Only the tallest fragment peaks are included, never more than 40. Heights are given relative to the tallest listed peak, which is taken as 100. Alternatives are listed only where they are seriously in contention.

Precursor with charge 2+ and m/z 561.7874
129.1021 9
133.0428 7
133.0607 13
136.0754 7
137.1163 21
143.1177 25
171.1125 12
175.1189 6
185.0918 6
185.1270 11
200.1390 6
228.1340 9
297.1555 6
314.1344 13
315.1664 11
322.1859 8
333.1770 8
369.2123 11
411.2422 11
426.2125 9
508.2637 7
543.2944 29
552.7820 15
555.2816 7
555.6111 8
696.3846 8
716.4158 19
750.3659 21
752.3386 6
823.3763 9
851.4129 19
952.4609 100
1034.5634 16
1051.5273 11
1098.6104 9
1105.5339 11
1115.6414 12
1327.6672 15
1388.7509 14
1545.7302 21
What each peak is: 952.4609 -> y7; 143.1177 -> a2; 750.3659 -> y5; 851.4129 -> y6; 552.7820 -> precursor-H2O^2+; 171.1125 -> b2; 185.1270 -> y1; 1051.5273 -> y8; 426.2125 -> y6^2+; 322.1859 -> y2; 508.2637 -> y3
Peptide call: AVTTNQWHR(+10.01)
Confidence: firm
Close rivals: n/a
Theoretical neutral mass: 1121.5606 Da | Matched intensity: 42% | Backbone bonds with an ion: 7 of 8 | Protein: SEC23-interacting protein (SEC23IP, Q9Y6Y8) | Location: 373-381 | Species: Homo sapiens | Measured neutral mass: 1121.560 Da | Residues the ladder does not order: N5-Q6

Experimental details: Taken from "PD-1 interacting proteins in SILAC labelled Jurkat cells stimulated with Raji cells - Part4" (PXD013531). The sample material stems from Homo sapiens. Jurkat-PD-1-OST cells mixed with SILAC heavy (Lys8/Arg10) Raji cells plus SEE, lysed in n-dodecyl-β-maltoside, Strep-Tactin affinity purification, trypsin digestion; Orbitrap Fusion Lumos HCD data-dependent acquisition. The proteins underwent trypsin digestion. The instrument used was Orbitrap Fusion Lumos. Fragment m/z values are singly charged equivalents where a charge could be assigned, and as recorded otherwise.